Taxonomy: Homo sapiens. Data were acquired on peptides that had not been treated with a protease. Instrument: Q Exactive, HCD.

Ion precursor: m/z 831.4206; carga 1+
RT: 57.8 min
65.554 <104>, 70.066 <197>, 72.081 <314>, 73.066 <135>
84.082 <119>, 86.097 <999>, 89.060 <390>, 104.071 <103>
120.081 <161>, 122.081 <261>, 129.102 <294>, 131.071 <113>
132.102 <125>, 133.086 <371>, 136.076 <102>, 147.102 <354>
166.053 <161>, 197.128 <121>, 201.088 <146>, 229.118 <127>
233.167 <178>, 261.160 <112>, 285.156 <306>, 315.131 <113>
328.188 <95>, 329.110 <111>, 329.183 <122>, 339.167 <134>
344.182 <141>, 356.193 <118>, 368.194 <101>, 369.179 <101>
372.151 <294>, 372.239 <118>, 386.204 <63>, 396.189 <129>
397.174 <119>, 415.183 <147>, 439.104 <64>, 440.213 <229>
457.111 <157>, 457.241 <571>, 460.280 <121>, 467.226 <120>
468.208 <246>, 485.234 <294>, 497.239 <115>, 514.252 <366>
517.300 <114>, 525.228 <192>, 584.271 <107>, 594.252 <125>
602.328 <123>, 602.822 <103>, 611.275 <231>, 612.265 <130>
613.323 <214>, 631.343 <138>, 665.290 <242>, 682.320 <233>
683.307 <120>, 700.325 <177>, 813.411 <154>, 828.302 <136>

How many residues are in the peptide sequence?
9 residues.

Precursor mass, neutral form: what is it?
Multiplying (m/z − 1.00728) by 1 gives a neutral mass of 830.413 Da.

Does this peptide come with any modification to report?
No, none to report.

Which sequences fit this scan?
* AENGLGSAL: almost certain, 99%

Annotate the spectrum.
86.097 is imm L/I | 457.241 is a5 | 285.156 is int NGL | 372.151 is b4 | 485.234 is b5 | 468.208 is b5-NH3 | 682.320 is b8-H2O | 611.275 is b7-H2O | 525.228 is b6-NH3 | 700.325 is b8 | 813.411 is prec-H2O | 201.088 is b2 | 631.343 is y7 | 612.265 is b7-NH3 | 132.102 is y1 | 329.183 is y4-H2O | 460.280 is y5 | 467.226 is b5-H2O | 683.307 is b8-NH3 | 517.300 is y6 | 315.131 is b3

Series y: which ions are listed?
y1, y5, y6 and y7.

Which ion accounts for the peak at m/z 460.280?
The ion y5 gives the peak at m/z 460.280; it corresponds to the last 5 residues (LGSAL), charge 1+.

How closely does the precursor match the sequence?
The computed m/z is 831.4207; the error is therefore -0.1 ppm.

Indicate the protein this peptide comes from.
Chromodomain Y-like protein 2 (CDYL2, Q8N8U2), residues 201 to 209.